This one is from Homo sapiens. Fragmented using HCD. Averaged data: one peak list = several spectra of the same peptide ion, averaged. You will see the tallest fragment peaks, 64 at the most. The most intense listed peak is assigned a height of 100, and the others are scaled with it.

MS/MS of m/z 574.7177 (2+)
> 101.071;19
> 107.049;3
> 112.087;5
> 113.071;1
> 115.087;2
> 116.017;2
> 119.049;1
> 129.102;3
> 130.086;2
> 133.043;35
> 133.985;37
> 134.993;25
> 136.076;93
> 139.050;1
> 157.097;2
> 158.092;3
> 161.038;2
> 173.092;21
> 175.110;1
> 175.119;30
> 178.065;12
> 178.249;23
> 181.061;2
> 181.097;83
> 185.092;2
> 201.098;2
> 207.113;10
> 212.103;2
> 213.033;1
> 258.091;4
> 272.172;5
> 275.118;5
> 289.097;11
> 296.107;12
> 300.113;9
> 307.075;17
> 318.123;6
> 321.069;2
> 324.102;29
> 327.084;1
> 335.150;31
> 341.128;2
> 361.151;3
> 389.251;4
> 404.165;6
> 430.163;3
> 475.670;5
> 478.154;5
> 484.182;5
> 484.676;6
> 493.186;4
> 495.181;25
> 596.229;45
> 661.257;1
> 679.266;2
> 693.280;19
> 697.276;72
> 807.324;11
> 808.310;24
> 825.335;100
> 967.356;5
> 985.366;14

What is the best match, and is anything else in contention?
YC[Carbamidomethyl]QTTC[Carbamidomethyl]C[Carbamidomethyl]R
ID confidence: 0.99

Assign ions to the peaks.
175.119  y1+
335.150  y2+
495.181  y3+
596.229  y4+
697.276  y5+
825.335  y6+
985.366  y7+
493.186  y7++
324.102  b2+
158.092  y1-NH3+
318.123  y2-NH3+
478.154  y3-NH3+
679.266  y5-H2O+
807.324  y6-H2O+
808.310  y6-NH3+
404.165  y6-H2O++
967.356  y7-H2O+
484.182  y7-H2O++
484.676  y7-NH3++
296.107  a2+
289.097  int(C[Carbamidomethyl]Q)
321.069  int(C[Carbamidomethyl]C[Carbamidomethyl])
101.071  imm Q
112.087  imm R-NH3
133.043  imm C(cam)
136.076  imm Y

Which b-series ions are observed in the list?
b2.